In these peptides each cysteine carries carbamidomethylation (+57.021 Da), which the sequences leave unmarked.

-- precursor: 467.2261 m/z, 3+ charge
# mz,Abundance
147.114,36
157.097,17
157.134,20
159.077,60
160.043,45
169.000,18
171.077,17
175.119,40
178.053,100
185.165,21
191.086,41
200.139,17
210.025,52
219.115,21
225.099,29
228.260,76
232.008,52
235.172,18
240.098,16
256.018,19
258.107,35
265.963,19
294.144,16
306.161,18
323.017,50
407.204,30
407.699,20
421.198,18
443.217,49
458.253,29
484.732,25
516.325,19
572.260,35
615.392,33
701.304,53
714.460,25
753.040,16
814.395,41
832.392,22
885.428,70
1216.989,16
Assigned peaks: 175.119: y1 +R, 306.161: y2 +M, 443.217: y3 +H, 572.260: y4 +E, 701.304: y5 +E, 814.395: y6 +L, 407.699: y6(2+), 885.428: y7 +A, 159.077: b2 +SA
Top hit: SAEQVALEEHMR 99%
Modified residues: none | Chemical formula: C57H94N18O21S | Calculated mass: 1398.6562 Da | Precursor error: +0.2 ppm | Matched intensity: 29% | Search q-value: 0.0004 | Precursor neutral mass: 1398.656 Da

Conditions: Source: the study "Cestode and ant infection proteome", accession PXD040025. Sample source (organism): Temnothorax nylanderi. Haemolymph in ammonium bicarbonate, reduced (DTT), alkylated (iodoacetamide), LysC/trypsin digested, C18 StageTip; nanoLC 50 cm C18, 90 min gradient, Orbitrap Exploris 480 Top20 DDA with HCD. Protein cleavage by trypsin. Fragmentation: HCD.